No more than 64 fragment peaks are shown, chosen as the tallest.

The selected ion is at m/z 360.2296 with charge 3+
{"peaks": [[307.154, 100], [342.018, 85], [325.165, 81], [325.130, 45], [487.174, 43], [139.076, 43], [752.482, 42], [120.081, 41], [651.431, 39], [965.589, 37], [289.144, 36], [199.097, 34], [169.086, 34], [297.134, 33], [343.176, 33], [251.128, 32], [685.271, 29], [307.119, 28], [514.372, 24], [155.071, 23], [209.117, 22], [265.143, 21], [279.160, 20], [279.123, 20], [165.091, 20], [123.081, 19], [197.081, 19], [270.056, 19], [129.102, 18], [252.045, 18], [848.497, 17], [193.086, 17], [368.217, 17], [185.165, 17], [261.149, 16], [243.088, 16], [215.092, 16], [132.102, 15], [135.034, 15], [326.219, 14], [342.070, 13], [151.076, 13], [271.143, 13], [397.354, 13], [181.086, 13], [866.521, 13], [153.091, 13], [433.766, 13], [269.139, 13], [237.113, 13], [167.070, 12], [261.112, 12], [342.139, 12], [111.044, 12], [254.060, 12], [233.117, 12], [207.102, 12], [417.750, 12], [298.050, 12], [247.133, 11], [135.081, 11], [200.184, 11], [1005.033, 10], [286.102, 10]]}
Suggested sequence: LVNTHRLLL
P(correct): 99%
Other possibilities: nothing close
Modifications: none; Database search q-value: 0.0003; Source protein: Ras GTPase-activating-like protein IQGAP3 (IQGAP3, Q86VI3); Order not fixed by the main ion series: R6-L7
Marked peaks:
132.102,y1
185.165,a2
326.219,y5(2+)
417.750,b7(2+)
433.766,y7(2+)
514.372,y4
651.431,y5
752.482,y6
866.521,y7
965.589,y8

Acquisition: The specimen is from Homo sapiens. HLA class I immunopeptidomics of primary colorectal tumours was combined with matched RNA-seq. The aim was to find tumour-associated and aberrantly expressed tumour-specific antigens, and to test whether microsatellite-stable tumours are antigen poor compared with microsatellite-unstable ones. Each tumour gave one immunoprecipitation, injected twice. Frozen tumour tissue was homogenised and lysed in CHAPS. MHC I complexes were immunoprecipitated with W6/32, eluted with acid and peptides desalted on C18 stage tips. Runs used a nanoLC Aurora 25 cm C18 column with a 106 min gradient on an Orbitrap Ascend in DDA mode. Recorded for this sample: material: primary tumor tissue (colon); clinical group: colorectal adenocarcinoma; extract: HLA class I peptides (W6/32 immunoprecipitation). The samples were not digested with a protease. Data acquired on Orbitrap Ascend.